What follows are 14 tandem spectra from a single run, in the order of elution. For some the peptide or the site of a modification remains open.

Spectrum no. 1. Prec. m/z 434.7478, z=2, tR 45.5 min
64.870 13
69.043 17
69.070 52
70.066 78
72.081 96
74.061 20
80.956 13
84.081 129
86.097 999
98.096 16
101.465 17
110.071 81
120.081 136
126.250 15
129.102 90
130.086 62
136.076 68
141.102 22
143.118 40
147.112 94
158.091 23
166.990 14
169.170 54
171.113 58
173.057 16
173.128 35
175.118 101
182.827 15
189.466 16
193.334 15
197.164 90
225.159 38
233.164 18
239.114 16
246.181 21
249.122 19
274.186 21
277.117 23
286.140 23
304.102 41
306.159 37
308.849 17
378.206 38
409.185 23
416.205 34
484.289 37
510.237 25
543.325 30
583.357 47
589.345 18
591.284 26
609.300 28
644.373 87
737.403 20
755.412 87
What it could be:
1. IGDVHTVK (high)
Calculated monoisotopic mass: 867.4814 Da | Explained intensity: 61% | Measured neutral mass: 867.481 Da
Interpreted peaks: 86.097 [immonium L/I], 84.081 [immonium K-NH3], 72.081 [immonium V], 147.112 [y1], 129.102 [y1-H2O], 755.412 [y7], 110.071 [immonium H], 130.086 [y1-NH3], 171.113 [b2], 583.357 [y5], 143.118 [a2], 378.206 [y7 2+], 484.289 [y4], 286.140 [b3], 409.185 [internal GDVH], 246.181 [y2], 737.403 [y7-H2O], 74.061 [immonium T], 239.114 [internal HT], 173.057 [internal GD]

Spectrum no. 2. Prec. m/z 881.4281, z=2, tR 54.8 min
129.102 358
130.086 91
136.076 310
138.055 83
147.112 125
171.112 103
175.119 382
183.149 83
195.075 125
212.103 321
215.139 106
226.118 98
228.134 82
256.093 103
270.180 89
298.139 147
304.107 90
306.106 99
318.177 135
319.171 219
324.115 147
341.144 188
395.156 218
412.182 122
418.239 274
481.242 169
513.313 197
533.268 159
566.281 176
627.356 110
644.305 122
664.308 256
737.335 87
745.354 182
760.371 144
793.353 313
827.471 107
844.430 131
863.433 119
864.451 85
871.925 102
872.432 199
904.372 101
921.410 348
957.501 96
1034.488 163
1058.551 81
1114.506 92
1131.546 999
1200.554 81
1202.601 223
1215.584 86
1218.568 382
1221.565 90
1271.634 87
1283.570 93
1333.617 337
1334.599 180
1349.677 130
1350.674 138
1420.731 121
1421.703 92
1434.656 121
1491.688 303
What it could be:
1. NPEAFGSTIVTYYGNK with an M+1 precursor (high)
Calculated monoisotopic mass: 1759.8417 Da | Explained intensity: 36% | Measured neutral mass: 1760.842 Da (M+1 peak)
Interpreted peaks: 129.102 [y1-H2O], 212.103 [b2], 136.076 [immonium Y], 1202.601 [y11], 395.156 [b4-NH3], 872.432 [prec-H2O 2+ iso1], 341.144 [b3], 745.354 [y6], 481.242 [y4], 298.139 [internal PEA], 324.115 [b3-NH3], 1350.674 [y12 iso1], 318.177 [y3], 844.430 [y7], 1349.677 [y12], 147.112 [y1], 195.075 [b2-NH3], 412.182 [b4], 644.305 [y5], 1420.731 [y13], 871.925 [prec-H2O 2+], 957.501 [y8], 130.086 [y1-NH3], 1058.551 [y9]

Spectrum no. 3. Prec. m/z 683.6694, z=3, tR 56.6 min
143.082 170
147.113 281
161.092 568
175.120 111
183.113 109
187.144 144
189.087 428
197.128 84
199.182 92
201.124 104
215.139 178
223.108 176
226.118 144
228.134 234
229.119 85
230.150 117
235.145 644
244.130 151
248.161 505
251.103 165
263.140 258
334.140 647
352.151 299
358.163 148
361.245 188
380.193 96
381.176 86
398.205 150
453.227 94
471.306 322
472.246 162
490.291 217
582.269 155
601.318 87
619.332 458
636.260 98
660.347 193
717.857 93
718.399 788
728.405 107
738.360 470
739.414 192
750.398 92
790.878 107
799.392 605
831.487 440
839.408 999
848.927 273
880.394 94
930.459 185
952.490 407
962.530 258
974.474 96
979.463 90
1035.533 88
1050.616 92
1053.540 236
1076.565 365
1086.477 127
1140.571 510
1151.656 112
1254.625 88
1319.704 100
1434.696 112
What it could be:
1. TSYVYDDKNMLVEEITK with an M+1 precursor (high)
Calculated monoisotopic mass: 2046.9820 Da | Explained intensity: 61% | Measured neutral mass: 2047.986 Da (M+1 peak)
Interpreted peaks: 718.399 [y6], 334.140 [b3-H2O], 235.145 [internal YV-CO], 799.392 [y13 2+], 161.092 [a2], 248.161 [y2], 619.332 [y5], 831.487 [y7], 189.087 [b2], 1076.565 [y9], 352.151 [b3], 147.113 [y1], 848.927 [y14 2+], 263.140 [internal YV], 962.530 [y8], 490.291 [y4], 660.347 [y11 2+], 361.245 [y3], 930.459 [y15 2+], 215.139 [internal IT], 223.108 [internal SY-CO], 251.103 [internal SY], 244.130 [internal DK], 358.163 [internal VEE], 187.144 [internal IT-CO], 1086.477 [b9], 230.150 [y2-H2O], 790.878 [y13-NH3 2+], 201.124 [internal VE-CO], 717.857 [y12 2+], 601.318 [y5-H2O], 229.119 [internal VE], 197.128 [internal IT-H2O]

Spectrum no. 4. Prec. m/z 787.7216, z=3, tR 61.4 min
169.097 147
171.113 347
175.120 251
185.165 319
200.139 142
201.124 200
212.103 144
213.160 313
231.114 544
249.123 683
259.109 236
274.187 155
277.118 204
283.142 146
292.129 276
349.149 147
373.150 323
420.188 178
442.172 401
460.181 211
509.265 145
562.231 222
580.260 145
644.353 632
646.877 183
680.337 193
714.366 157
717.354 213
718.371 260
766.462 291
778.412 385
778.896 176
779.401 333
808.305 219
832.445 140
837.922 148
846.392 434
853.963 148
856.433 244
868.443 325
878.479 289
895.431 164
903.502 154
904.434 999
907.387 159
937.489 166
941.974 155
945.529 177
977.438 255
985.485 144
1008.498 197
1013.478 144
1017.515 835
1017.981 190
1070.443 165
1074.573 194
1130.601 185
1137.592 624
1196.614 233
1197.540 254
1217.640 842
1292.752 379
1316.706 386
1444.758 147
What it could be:
1. EFNSFYQQVSILGEENEAKK with an M+1 precursor (high)
Calculated monoisotopic mass: 2359.1332 Da | Explained intensity: 39% | Measured neutral mass: 2360.143 Da (M+1 peak)
Interpreted peaks: 904.434 [y8], 1217.640 [y11], 1017.515 [y9], 249.123 [a2], 1316.706 [y12], 778.412 [y14-NH3 2+], 868.443 [y15 2+], 373.150 [b3-H2O], 718.371 [y6], 259.109 [b2-H2O], 460.181 [b4-H2O], 277.118 [b2], 1130.601 [y10], 420.188 [internal YQQ], 714.366 [y13-NH3 2+], 941.974 [y16 2+], 349.149 [internal FNS], 1444.758 [y13], 509.265 [y9 2+], 985.485 [y17 2+]

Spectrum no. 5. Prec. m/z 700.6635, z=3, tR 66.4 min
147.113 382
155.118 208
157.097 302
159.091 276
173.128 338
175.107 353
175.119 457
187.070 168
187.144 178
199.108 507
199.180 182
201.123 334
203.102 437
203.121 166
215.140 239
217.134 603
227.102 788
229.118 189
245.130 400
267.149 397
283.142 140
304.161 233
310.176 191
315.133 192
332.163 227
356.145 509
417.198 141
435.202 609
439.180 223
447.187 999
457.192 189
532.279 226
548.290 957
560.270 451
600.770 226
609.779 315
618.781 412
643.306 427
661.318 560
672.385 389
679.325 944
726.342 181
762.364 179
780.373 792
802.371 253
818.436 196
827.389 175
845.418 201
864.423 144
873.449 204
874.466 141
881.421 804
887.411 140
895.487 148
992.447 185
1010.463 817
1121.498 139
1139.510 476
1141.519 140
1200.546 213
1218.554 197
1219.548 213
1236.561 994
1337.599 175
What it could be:
1. TTPFSDITPEETTMIMER with an M+1 precursor (high)
Calculated monoisotopic mass: 2097.9599 Da | Explained intensity: 72% | Measured neutral mass: 2098.969 Da (M+1 peak)
Interpreted peaks: 447.187 [internal PFSD], 1236.561 [y10], 548.290 [y4], 679.325 [y5], 1010.463 [y8], 881.421 [y7], 780.373 [y6], 227.102 [internal PE], 435.202 [y3], 217.134 [internal PF-CO], 661.318 [y5-H2O], 356.145 [internal PEE], 199.108 [internal TP], 1139.510 [y9], 175.119 [y1], 560.270 [internal PFSDI], 203.102 [b2], 618.781 [y10 2+], 245.130 [internal PF], 175.107 [a2], 201.123 [internal DI-CO], 609.779 [y10-H2O 2+], 215.140 [internal IT], 304.161 [y2], 332.163 [internal PFS], 1200.546 [b11-H2O], 1219.548 [y10-NH3], 1218.554 [b11], 229.118 [internal DI], 457.192 [internal TPEE], 992.447 [y8-H2O], 762.364 [b7], 187.144 [internal IT-CO], 1337.599 [y11], 417.198 [internal SDIT], 1121.498 [y9-H2O]

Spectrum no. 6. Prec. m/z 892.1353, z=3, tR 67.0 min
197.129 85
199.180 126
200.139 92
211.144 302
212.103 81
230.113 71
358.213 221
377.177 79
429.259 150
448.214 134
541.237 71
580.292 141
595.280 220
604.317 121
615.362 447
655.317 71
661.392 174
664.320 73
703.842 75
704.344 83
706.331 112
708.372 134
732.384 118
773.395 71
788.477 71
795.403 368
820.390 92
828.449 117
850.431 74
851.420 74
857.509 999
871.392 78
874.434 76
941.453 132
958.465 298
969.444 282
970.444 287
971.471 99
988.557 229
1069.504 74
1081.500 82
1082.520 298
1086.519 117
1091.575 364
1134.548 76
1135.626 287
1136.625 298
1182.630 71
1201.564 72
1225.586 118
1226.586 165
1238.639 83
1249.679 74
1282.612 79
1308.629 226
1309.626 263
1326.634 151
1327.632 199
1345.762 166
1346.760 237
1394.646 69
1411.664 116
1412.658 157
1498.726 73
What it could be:
1. AGTM(ox)VTDHGVIETPIFMPVGTVASVK with an M+1 precursor (low)
Measured neutral mass: 2673.384 Da (M+1 peak)
Interpreted peaks: 857.509 [y9], 1136.625 [y11 iso1], 1135.626 [y11], 1346.760 [y13 iso1], 988.557 [y10], 358.213 [internal PIF], 661.392 [y7], 1345.762 [y13], 429.259 [y9 2+], 704.344 [b14-H2O 2+], 212.103 [b3-H2O], 230.113 [b3]

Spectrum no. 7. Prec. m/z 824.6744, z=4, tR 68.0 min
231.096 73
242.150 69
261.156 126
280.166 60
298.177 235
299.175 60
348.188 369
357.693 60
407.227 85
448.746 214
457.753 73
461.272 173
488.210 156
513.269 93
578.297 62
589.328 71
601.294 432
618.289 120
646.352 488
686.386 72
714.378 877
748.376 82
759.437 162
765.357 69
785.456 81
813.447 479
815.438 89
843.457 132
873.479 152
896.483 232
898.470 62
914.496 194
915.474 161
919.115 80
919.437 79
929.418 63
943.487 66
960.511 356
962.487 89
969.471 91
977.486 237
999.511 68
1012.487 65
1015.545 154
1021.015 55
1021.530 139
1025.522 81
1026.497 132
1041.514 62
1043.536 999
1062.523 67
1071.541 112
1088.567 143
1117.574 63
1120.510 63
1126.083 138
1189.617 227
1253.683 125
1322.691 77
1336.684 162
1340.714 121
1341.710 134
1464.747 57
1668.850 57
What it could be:
1. RTDDLIVTEPLSPSTGFQFTQSNIGQISNK with an M+2 precursor (high)
Calculated monoisotopic mass: 3292.6575 Da | Explained intensity: 82% | Measured neutral mass: 3294.668 Da (M+2 peak)
Interpreted peaks: 1043.536 [b9], 714.378 [b6], 646.352 [y6], 813.447 [b7], 601.294 [b5], 348.188 [y3], 960.511 [y9], 977.486 [y18 2+], 298.177 [internal PLS], 896.483 [b8-H2O], 1189.617 [y11], 448.746 [b8-H2O 2+], 914.496 [b8], 461.272 [y4], 759.437 [y7], 1336.684 [y12], 915.474 [b17 2+], 488.210 [b4], 1015.545 [a9], 873.479 [y8], 1088.567 [y10], 1341.710 [b12 iso1], 261.156 [y2], 1253.683 [b11], 1340.714 [b12], 618.289 [internal PSTGFQ], 1071.541 [y10-NH3], 513.269 [b9-H2O 2+], 407.227 [b7 2+], 785.456 [a7], 1025.522 [b9-H2O], 1322.691 [b12-H2O], 231.096 [internal TE], 457.753 [b8 2+], 686.386 [a6], 589.328 [y5], 242.150 [internal QI], 943.487 [y9-NH3], 1012.487 [y19-NH3 2+], 280.166 [internal PLS-H2O], 357.693 [b6 2+], 1464.747 [y13]

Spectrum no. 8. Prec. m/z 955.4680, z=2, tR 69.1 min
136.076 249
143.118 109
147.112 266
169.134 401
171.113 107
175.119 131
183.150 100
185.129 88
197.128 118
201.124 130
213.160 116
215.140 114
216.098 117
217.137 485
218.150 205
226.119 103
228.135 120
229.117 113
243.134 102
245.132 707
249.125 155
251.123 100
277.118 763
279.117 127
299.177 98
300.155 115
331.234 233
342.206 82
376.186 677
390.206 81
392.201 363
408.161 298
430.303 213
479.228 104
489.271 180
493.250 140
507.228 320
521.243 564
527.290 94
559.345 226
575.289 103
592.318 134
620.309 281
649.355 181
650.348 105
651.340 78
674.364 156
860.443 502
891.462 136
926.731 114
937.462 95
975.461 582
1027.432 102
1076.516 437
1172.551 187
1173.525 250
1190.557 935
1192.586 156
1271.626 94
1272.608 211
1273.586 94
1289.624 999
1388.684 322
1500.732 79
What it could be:
1. LMFEVVNTN(deam)GEDEVLAK with an M+1 precursor (fairly high)
Calculated monoisotopic mass: 1907.9186 Da | Explained intensity: 77% | Measured neutral mass: 1908.921 Da (M+1 peak)
Interpreted peaks: 1289.624 [y12], 1190.557 [y11], 277.118 [internal FE], 245.132 [b2], 376.186 [internal FEV], 975.461 [y9], 521.243 [b4], 860.443 [y8], 217.137 [a2], 1076.516 [y10], 392.201 [b3], 1388.684 [y13], 507.228 [internal MFEV], 408.161 [internal MFE], 620.309 [b5], 147.112 [y1], 1173.525 [y11-NH3], 331.234 [y3], 559.345 [y5], 430.303 [y4], 1272.608 [y12-NH3], 218.150 [y2], 1172.551 [y11-H2O], 674.364 [y6], 249.125 [internal FE-CO], 493.250 [a4], 592.318 [a5], 201.124 [y2-NH3], 279.117 [internal MF], 216.098 [internal NT], 213.160 [internal VL], 229.117 [internal EV], 479.228 [y9-H2O 2+], 251.123 [internal MF-CO], 1271.626 [y12-H2O], 185.129 [internal LA]

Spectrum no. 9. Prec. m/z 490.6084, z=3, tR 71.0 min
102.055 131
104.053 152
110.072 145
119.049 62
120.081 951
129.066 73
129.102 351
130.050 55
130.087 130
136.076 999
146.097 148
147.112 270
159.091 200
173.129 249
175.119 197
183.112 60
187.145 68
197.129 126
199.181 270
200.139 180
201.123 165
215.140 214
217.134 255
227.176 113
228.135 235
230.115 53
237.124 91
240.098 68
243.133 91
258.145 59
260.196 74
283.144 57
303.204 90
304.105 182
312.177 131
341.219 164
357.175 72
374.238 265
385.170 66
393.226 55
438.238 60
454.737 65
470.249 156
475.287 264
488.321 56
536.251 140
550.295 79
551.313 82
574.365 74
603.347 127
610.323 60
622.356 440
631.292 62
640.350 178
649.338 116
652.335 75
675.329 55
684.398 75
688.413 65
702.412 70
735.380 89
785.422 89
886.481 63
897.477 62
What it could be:
1. LLNLETYFTAGVK with an M+1 precursor (high)
Calculated monoisotopic mass: 1467.7973 Da | Explained intensity: 56% | Measured neutral mass: 1468.803 Da (M+1 peak)
Interpreted peaks: 136.076 [immonium Y], 120.081 [immonium F], 622.356 [y6], 129.102 [y1-H2O], 147.112 [y1], 199.181 [a2], 374.238 [y4], 475.287 [y5], 228.135 [internal LN], 215.140 [internal LE-CO], 200.139 [internal LN-CO], 341.219 [b3], 102.055 [immonium E], 130.087 [y1-NH3], 227.176 [b2], 243.133 [internal LE], 303.204 [y3], 785.422 [y7], 684.398 [b6], 129.066 [internal AG], 357.175 [internal NLE], 230.115 [internal TAG]

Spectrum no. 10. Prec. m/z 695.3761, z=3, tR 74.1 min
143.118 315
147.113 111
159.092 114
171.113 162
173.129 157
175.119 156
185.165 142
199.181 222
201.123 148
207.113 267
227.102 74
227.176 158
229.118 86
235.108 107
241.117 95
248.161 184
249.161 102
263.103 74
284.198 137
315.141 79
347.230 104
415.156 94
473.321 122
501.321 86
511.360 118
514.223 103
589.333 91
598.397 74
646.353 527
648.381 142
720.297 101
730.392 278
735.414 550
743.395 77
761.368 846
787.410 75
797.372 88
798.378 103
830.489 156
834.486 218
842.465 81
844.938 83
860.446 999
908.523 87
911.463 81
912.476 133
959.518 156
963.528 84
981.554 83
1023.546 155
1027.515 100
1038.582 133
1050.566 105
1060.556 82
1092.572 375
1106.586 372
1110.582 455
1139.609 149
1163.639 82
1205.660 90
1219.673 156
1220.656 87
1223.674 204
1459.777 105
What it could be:
1. KVGLLSYFDSIVDGNQVTK with an M+1 precursor (high)
Calculated monoisotopic mass: 2082.0997 Da | Explained intensity: 34% | Measured neutral mass: 2083.106 Da (M+1 peak)
Interpreted peaks: 860.446 [y8], 646.353 [y6], 1110.582 [b10], 1092.572 [b10-H2O], 1223.674 [b11], 248.161 [y2], 1023.546 [b9], 284.198 [internal GLL], 511.360 [b5], 147.113 [y1], 347.230 [y3], 415.156 [internal DGNQ], 589.333 [y5], 1205.660 [b11-H2O], 908.523 [b8], 1060.556 [y10], 598.397 [b6]

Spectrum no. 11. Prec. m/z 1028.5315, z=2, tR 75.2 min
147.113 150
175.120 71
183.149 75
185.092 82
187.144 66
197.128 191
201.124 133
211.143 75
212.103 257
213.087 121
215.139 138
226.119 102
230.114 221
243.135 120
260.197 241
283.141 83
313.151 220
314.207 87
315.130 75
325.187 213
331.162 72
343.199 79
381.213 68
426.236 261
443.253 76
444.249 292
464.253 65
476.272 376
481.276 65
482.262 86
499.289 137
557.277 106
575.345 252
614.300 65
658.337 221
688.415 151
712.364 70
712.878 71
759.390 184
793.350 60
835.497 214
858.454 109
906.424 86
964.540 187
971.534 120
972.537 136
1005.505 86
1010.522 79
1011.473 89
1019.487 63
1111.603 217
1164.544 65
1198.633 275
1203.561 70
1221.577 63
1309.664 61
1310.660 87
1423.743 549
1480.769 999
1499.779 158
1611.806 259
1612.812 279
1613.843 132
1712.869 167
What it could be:
1. LTQTMGPQSFEFIVSEIK with an M+1 precursor (high)
Calculated monoisotopic mass: 2054.0394 Da | Explained intensity: 70% | Measured neutral mass: 2055.048 Da (M+1 peak)
Interpreted peaks: 1480.769 [y13], 1423.743 [y12], 476.272 [y4], 444.249 [b4], 1612.812 [y14 iso1], 1198.633 [y10], 426.236 [b4-H2O], 1611.806 [y14], 212.103 [internal TQ-H2O], 575.345 [y5], 260.197 [y2], 230.114 [internal TQ], 313.151 [internal PQS], 1111.603 [y9], 835.497 [y7], 325.187 [b3-H2O], 197.128 [b2-H2O], 964.540 [y8], 1712.869 [y15], 688.415 [y6], 147.113 [y1], 215.139 [b2], 243.135 [internal EI], 557.277 [b5-H2O], 226.119 [internal PQ], 1310.660 [y11-NH3 iso1], 283.141 [internal GPQ], 343.199 [b3], 331.162 [internal TQT], 712.364 [y12 2+], 187.144 [a2], 614.300 [b6-H2O], 1309.664 [y11-NH3]

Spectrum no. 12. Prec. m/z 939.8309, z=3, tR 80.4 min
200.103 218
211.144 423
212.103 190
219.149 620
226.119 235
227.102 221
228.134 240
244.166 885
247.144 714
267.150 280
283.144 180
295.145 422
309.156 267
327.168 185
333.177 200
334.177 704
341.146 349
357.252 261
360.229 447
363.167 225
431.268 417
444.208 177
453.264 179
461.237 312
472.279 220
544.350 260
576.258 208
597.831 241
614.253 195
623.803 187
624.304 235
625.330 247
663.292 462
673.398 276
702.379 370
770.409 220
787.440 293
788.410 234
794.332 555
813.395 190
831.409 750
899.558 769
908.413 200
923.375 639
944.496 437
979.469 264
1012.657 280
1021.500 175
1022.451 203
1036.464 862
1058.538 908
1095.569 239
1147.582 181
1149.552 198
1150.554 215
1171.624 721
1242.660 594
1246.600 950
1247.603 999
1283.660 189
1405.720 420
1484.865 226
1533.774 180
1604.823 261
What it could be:
1. FVLALENPQTVAQYALNIETEDLPK with an M+1 precursor (high)
Calculated monoisotopic mass: 2815.4644 Da | Explained intensity: 51% | Measured neutral mass: 2816.471 Da (M+1 peak)
Interpreted peaks: 1058.538 [y9], 244.166 [y2], 831.409 [y7], 1171.624 [y10], 247.144 [b2], 219.149 [a2], 1242.660 [y11], 360.229 [b3], 944.496 [y8], 211.144 [internal LP], 1405.720 [y12], 431.268 [b4], 702.379 [y6], 341.146 [internal ENP], 787.440 [b7], 673.398 [b6], 309.156 [internal PQT-H2O], 357.252 [y3], 1604.823 [y14], 544.350 [b5], 625.330 [internal PQTVAQ], 228.134 [internal LN], 226.119 [internal PQ], 363.167 [internal AQY], 770.409 [b7-NH3], 472.279 [y4], 200.103 [internal AQ], 212.103 [internal NP], 813.395 [y7-H2O], 327.168 [internal PQT], 1533.774 [y13]

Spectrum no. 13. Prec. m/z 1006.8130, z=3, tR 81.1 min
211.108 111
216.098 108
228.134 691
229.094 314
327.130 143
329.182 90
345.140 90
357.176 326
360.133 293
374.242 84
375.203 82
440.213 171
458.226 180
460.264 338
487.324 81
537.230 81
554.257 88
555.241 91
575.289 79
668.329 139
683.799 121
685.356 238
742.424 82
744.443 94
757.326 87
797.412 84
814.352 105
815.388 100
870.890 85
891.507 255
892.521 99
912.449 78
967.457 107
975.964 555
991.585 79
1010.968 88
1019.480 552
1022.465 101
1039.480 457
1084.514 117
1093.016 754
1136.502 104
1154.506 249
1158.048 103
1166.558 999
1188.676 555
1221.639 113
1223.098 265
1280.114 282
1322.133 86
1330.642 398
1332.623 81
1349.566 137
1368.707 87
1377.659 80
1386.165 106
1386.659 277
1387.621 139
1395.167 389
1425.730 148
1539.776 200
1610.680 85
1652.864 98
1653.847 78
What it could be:
1. NIETNLFFSPILNFPDDFSTEDRER with an M+2 precursor (high)
Calculated monoisotopic mass: 3015.4250 Da | Explained intensity: 75% | Measured neutral mass: 3017.417 Da (M+2 peak)
Interpreted peaks: 1166.558 [y19 2+], 1093.016 [y18 2+], 228.134 [b2], 975.964 [y16 2+], 1019.480 [y17 2+], 1039.480 [y8], 1330.642 [y22 2+], 1395.167 [y23 2+], 460.264 [y3], 357.176 [b3], 1280.114 [y21 2+], 1386.659 [y23-NH3 2+], 1223.098 [y20 2+], 1154.506 [y9], 685.356 [b6], 458.226 [b4], 440.213 [b4-H2O], 327.130 [internal ETN-H2O], 668.329 [b6-NH3], 1349.566 [y11-NH3], 683.799 [y11 2+], 1084.514 [y18-NH3 2+], 211.108 [b2-NH3], 216.098 [internal TN], 967.457 [y16-NH3 2+], 1386.165 [y23-H2O 2+], 814.352 [y13 2+], 1136.502 [y9-H2O], 1158.048 [y19-NH3 2+], 1022.465 [y8-NH3], 815.388 [b7-NH3], 555.241 [b5-NH3], 345.140 [internal ETN], 329.182 [a3], 554.257 [b5-H2O], 1010.968 [y17-NH3 2+], 757.326 [y12 2+], 1322.133 [y22-NH3 2+], 870.890 [y14 2+], 1610.680 [y13-NH3], 375.203 [internal NLF], 575.289 [y4]

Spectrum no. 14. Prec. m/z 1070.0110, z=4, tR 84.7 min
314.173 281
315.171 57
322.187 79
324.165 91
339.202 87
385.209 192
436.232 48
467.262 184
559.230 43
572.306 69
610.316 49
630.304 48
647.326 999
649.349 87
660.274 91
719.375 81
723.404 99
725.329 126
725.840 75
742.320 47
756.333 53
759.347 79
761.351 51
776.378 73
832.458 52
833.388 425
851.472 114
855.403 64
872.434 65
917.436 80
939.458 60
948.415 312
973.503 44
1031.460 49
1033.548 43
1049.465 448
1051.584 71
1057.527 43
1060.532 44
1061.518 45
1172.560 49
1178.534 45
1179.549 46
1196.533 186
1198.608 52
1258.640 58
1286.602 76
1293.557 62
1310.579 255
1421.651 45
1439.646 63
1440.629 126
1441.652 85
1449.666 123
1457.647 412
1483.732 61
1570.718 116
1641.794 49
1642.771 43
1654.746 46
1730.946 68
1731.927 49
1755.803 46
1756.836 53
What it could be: no peptide assigned
Measured neutral mass: 4276.015 Da

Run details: Origin (species): Maribacter sp. MAR_2009_72. Conditions of this sample: strain: MAR_2009_72 (DSM 29384); material: cells; medium: HaHa_100V with 0.3 g/L casamino acids; treatment: galactose; dose: 2 g/L; time: harvest at OD600 0.25. The digesting enzyme was trypsin. Instrument and fragmentation method: Q Exactive HF, HCD.